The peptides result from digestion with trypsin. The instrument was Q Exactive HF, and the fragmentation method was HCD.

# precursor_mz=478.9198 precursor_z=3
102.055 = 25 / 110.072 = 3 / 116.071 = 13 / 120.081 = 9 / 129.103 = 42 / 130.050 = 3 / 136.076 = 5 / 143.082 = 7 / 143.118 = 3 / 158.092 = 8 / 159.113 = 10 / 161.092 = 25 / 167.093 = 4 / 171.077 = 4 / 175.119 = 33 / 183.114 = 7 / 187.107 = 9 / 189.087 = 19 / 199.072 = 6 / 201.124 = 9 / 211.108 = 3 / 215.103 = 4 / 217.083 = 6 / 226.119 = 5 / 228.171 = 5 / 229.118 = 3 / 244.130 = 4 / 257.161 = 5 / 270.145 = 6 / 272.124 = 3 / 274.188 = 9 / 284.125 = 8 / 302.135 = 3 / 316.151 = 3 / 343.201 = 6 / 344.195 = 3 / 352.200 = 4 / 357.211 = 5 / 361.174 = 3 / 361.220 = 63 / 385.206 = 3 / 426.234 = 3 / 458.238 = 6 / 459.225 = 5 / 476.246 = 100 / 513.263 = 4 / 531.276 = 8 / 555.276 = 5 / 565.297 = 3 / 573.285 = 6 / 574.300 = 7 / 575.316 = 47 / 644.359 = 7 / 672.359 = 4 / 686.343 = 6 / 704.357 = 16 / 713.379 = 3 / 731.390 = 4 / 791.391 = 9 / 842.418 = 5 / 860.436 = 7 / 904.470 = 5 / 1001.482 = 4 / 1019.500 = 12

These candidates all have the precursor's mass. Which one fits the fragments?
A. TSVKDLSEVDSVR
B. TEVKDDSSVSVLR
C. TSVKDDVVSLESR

A - TSVKDLSEVDSVR.

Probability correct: 99%
Peaks accounted for: 476.246 y4; 361.220 y3; 575.316 y5; 175.119 y1; 161.092 a2; 102.055 E immonium; 189.087 b2; 704.357 y6; 1019.500 y9; 159.113 internal-SV-CO; 791.391 y7; 187.107 internal-SV; 201.124 internal-LS; 274.188 y2; 531.276 b5; 284.125 internal-VDS-H2O; 158.092 y1-NH3; 574.300 y10^2; 183.114 internal-LS-H2O; 860.436 b8; 644.359 b6; 686.343 y6-H2O; 458.238 y4-H2O; 199.072 internal-SE-H2O; 217.083 internal-SE; 270.145 b3-H2O; 228.171 internal-VK; 842.418 b8-H2O; 257.161 y2-NH3; 357.211 internal-KDL; 904.470 y8; 171.077 b2-H2O; 731.390 b7; 215.103 internal-VD; 1001.482 y9-H2O; 244.130 internal-KD; 513.263 b5-H2O; 565.297 y10-H2O^2; 713.379 b7-H2O; 316.151 internal-DLS; 302.135 internal-VDS; 229.118 internal-DL; 344.195 y3-NH3